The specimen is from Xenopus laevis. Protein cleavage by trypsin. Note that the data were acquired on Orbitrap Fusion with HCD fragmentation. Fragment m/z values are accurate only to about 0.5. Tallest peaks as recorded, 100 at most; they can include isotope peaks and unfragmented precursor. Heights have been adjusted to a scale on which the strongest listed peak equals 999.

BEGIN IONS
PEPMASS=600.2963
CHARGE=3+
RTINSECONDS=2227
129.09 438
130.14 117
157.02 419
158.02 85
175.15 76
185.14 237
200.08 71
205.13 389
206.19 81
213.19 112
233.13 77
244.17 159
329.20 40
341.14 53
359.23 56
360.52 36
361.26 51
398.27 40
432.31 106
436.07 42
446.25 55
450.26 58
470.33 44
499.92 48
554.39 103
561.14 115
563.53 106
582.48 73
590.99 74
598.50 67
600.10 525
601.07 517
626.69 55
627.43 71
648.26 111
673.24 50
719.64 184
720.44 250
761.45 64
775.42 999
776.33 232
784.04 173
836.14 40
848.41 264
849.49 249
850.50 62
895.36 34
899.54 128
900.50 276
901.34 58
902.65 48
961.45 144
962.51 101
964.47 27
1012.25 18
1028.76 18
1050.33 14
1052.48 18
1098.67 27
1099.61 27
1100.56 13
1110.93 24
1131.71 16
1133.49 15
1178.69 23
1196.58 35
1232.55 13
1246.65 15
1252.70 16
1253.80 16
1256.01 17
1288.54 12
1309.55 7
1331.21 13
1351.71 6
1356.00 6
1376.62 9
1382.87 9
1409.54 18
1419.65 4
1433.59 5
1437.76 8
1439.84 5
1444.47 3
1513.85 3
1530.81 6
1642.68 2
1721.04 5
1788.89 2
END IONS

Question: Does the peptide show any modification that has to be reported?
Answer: No, there is none to report.

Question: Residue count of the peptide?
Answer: It contains 17 residues.

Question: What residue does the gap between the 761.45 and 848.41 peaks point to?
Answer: The two peaks differ by 86.96; this matches serine (S), residue mass 87.03.

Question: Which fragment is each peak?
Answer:
| m/z | ion |
|---|---|
| 157.02 | y1-18 |
| 175.15 | y1 |
| 205.13 | a2 |
| 233.13 | b2 |
| 244.17 | y2-18 |
| 361.26 | y3 |
| 432.31 | y4 |
| 561.14 | y5 |
| 626.69 | y12^2 |
| 648.26 | y6 |
| 673.24 | a7 |
| 719.64 | b14^2 or y14^2 |
| 761.45 | y7 |
| 784.04 | y15^2 |
| 848.41 | y8 |
| 961.45 | y9 |
| 962.51 | y9+i |
| 1098.67 | y10 |
| 1252.70 | y12 |
| 1253.80 | y12+i |

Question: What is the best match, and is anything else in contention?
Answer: TMQGEGPHLSLSEAVSR - high

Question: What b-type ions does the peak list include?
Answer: b2.

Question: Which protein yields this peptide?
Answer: Large proline-rich protein bag6-A (Bag6-a, Q9YHD3), residues 1056 to 1072 (not unique: other genes encoding it, 5).

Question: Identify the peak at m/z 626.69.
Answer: Assignment for m/z 626.69: y12^2, i.e. the last 12 residues (GPHLSLSEAVSR), charge 2+.

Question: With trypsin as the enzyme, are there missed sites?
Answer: None were missed.